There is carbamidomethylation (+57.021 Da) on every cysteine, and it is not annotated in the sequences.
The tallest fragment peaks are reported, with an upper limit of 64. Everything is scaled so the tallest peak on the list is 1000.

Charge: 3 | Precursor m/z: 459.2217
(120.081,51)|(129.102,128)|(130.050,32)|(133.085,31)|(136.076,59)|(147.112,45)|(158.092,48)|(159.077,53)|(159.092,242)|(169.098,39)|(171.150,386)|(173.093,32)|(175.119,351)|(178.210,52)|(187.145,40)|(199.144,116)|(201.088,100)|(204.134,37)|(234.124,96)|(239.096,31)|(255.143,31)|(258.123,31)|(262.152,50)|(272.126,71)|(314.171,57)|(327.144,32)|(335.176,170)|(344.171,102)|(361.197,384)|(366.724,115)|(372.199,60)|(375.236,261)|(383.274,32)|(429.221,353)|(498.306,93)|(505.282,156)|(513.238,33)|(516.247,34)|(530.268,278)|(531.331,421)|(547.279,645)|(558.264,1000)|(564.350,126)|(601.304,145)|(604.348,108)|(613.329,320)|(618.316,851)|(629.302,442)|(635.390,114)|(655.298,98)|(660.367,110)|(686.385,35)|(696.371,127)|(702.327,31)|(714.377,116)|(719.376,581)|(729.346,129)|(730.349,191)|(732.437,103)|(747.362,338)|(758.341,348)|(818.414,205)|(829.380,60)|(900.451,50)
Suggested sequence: RAGSGEAEAWWR
Confidence: 99%
Other candidates: -
Modifications: none
Chemical formula: C60H86N20O18
Share of listed intensity explained: 56%
Cleavages seen: 8 of 11
Protein match: Protein strawberry notch isoform X1 (LOC113494396, A0A7E5VJK9)
Order not fixed by the main ion series: R1-S4
Fragment assignments:
558.26: b6
618.32: y4
547.28: y3
629.30: b7
361.20: y2
429.22: b5
175.12: y1
758.34: b8
747.36: y5
530.27: a6
159.09: immonium W
730.35: a8
601.30: a7
729.35: y5-H2O
344.17: y2-NH3
201.09: internal-EA
272.13: internal-AEA
829.38: b9
372.20: b4
158.09: y1-NH3
173.09: internal-EA-CO
258.12: internal-AW

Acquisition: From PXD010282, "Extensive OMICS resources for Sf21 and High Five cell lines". Species listed for the study: Spodoptera frugiperda and Trichoplusia ni. Sample details: strain: High Five; material: cells; extract: tryptic peptides, high pH reversed-phase prefractionated; method: MaxQuant Andromeda peak list, HCD FTMS. Cleaved with trypsin. Fragment peaks have been charge-reduced to 1+ wherever their charge could be determined.